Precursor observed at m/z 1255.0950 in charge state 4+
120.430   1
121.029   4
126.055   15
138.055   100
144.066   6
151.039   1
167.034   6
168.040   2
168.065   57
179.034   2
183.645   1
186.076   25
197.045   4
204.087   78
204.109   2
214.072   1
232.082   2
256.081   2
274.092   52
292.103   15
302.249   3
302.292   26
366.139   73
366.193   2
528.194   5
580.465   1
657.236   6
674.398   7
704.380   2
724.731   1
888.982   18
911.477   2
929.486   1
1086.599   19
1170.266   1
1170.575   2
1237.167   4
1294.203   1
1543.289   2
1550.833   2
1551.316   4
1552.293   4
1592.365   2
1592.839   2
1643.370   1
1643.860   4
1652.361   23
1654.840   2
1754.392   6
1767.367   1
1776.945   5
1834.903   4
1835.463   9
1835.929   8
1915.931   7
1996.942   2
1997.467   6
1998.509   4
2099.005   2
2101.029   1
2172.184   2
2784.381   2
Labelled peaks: none
Peptide call: unassigned

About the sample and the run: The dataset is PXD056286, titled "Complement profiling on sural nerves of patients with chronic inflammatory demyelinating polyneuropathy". Organism of origin: Homo sapiens. Sample details: material: sural nerve. Enzymatic digestion was performed using trypsin. Note that the data were acquired on Q Exactive HF with HCD fragmentation.